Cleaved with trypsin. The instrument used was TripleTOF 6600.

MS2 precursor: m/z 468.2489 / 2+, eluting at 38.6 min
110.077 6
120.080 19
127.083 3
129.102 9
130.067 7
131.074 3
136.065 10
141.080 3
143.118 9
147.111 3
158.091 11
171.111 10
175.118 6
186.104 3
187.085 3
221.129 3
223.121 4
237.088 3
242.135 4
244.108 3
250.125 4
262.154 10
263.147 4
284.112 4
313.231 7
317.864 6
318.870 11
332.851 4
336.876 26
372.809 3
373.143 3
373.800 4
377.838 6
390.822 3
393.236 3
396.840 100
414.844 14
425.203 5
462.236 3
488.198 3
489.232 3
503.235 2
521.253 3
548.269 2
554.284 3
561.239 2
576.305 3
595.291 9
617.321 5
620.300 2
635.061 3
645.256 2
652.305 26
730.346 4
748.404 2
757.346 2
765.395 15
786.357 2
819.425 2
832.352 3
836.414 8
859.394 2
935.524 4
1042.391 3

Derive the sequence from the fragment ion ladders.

In neutral form, the 2+ precursor at m/z 468.2489 has a mass of 934.483 Da.

Starting from water plus a proton (19.018), the y series reads from the C-terminus:
y1 175.118: +156.100 = R
y2 262.154: +87.036 = S
y(n) 595.291: +333.137 = perhaps F + W (order unknown)
y(n) 652.305: +57.014 = G
y(n) 765.395: +113.090 = L/I
y(n) 836.414: +71.019 = A
Remaining mass between the last y ion and MH+: 99.08 = V

Together the steps give VALG[333.137 Da]SR, with each open stretch written as its mass. L stands for leucine or isoleucine, which have the same mass.

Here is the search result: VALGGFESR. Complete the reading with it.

GFE accounts for the 333.137 gap (calc. 333.132).
The whole peptide comes to 934.487 Da, against 934.483 measured.

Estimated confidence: confident, 99%
Fragment ions: 120.080: imm(F) | 143.118: a2 | 158.091: y1-NH3 | 171.111: b2 | 175.118: y1 | 262.154: y2 | 595.291: y5 | 652.305: y6 | 765.395: y7 | 836.414: y8